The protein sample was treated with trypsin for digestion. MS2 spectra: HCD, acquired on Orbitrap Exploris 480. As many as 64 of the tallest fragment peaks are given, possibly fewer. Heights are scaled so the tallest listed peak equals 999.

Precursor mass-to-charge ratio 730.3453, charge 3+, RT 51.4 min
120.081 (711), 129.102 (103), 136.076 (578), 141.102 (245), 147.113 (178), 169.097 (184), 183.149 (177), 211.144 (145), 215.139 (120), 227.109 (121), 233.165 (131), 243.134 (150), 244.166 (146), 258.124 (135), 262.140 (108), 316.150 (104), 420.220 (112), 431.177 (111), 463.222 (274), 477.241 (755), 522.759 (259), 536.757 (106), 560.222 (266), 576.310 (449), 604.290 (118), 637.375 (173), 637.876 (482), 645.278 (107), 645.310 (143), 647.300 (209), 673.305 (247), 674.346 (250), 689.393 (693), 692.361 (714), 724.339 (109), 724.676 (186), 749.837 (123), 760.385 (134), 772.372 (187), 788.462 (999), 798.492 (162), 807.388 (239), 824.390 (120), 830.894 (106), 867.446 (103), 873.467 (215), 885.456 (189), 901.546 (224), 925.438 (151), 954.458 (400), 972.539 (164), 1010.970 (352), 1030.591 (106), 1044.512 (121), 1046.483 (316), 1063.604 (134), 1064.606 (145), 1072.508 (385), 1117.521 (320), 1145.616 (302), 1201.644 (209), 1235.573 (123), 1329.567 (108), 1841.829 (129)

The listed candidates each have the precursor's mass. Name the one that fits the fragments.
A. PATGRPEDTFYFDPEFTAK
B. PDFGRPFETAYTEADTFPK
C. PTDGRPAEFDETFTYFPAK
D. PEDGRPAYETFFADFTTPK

A. b and y ions that find a matching peak: 14 for A, 4 for B, 4 for C and 3 for D.

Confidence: 99%
Interpreted peaks:
* 120.081 = imm(F)
* 129.102 = y1-H2O
* 136.076 = imm(Y)
* 141.102 = a2
* 147.113 = y1
* 169.097 = b2
* 463.222 = b9++
* 536.757 = b10++
* 674.346 = y6-H2O
* 692.361 = y6
* 724.339 = precursor-H2O+++
* 724.676 = precursor-NH3+++
* 807.388 = y7
* 824.390 = b8
* 925.438 = b9
* 954.458 = y8
* 1010.970 = y17++
* 1044.512 = a10
* 1046.483 = y18++
* 1072.508 = b10
* 1117.521 = y9
* 1235.573 = b11